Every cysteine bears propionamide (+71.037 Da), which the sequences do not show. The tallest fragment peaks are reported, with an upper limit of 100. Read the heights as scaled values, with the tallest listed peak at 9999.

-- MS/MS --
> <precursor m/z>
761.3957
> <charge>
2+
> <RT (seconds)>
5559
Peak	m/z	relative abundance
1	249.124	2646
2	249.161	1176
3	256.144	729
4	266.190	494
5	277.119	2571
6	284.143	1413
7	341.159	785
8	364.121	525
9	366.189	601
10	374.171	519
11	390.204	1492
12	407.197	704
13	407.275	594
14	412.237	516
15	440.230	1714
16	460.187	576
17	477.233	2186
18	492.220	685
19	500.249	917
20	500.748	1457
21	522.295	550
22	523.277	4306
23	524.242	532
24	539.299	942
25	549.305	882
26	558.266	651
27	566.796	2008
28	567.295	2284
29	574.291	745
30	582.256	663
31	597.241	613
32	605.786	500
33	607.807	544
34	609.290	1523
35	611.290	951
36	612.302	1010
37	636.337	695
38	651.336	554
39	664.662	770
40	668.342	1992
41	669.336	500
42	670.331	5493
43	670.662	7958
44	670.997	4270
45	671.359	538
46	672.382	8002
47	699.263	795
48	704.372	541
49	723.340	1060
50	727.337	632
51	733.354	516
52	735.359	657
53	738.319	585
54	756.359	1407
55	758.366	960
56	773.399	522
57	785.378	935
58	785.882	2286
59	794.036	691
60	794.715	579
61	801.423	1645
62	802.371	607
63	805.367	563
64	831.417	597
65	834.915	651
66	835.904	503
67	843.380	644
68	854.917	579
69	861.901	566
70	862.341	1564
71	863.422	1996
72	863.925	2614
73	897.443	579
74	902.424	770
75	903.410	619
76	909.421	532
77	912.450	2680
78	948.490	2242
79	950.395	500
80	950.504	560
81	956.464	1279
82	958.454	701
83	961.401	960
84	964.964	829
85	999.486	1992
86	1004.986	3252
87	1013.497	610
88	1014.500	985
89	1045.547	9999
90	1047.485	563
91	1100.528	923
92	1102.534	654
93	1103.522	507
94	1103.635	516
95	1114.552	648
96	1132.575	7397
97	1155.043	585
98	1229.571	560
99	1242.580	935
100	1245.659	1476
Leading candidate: FEISPFEPWITR (0.99)
PTMs: none | Formula: C74H104N16O19 | Error: +6.9 ppm | Matched intensity: 36% | Bonds covered: 6 of 11 | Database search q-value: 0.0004 | Species: Homo sapiens | Neutral mass: 1520.777 Da
Explained peaks: y(5) 672.38, y(6) +E 801.42, y(7) +F 948.49, y(8) +P 1045.55, y(8)(2+) 523.28, y(9) +S 1132.58, y(9)(2+) 566.80, y(10) +I 1245.66, b(2) +FE 277.12, b(3) +I 390.20, b(4) +S 477.23, b(5) +P 574.29, y(9)-H2O 1114.55, a(2) 249.12, internal PFE 374.17, y(9)(2+)+i 567.30

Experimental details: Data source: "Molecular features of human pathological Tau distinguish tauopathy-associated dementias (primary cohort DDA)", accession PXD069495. The sample was taken from Homo sapiens. The sample: material: cerebral cortex; clinical group: chronic traumatic encephalopathy; extract: sarkosyl-insoluble fraction. The protein sample was treated with trypsin for digestion. Which instrument? timsTOF Pro.